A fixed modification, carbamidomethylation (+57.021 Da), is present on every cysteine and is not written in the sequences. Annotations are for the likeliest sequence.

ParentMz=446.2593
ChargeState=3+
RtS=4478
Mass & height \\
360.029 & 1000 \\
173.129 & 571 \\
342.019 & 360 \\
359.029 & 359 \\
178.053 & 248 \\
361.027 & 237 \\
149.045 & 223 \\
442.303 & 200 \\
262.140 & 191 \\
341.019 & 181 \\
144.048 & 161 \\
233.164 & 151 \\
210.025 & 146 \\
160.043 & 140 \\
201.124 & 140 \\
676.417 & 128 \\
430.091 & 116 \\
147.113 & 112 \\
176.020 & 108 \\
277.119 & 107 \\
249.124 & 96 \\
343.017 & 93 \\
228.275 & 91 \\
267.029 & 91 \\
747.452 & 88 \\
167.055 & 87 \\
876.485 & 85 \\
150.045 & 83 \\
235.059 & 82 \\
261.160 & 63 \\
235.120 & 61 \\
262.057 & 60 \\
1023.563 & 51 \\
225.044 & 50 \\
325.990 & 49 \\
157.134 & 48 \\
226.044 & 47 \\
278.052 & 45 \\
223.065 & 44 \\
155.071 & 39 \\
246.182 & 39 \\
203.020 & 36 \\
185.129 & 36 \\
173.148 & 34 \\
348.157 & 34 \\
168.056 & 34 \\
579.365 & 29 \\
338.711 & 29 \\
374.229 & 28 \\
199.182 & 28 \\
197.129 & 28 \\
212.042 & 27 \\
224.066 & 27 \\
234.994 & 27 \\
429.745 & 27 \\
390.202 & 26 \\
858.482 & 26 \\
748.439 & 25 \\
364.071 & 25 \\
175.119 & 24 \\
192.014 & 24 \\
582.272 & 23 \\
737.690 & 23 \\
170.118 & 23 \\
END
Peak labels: 147.113 y1 | 246.182 y2 | 173.129 y3^2 | 442.303 y4 | 579.365 y5 | 676.417 y6 | 338.711 y6^2 | 747.452 y7 | 374.229 y7^2 | 1023.563 y9 | 201.124 b2 | 858.482 y8-H2O | 429.745 y8-H2O^2 | 348.157 internal FEA | 390.202 internal IFE
First choice: SLIFEAPHPVVK 0.99
Modifications: none
Calculated monoisotopic mass: 1335.7551 Da
Error: +0.7 ppm
Matched intensity: 22%
Cleavages seen: 9 of 11
Precursor neutral mass: 1335.756 Da
Residues whose order the peaks leave open: S1-L2, F4-E5

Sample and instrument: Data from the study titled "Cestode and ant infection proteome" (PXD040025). The sample comes from Temnothorax nylanderi. Proteins were cut into peptides with trypsin. Instrument: Q Exactive HF; fragmentation: HCD.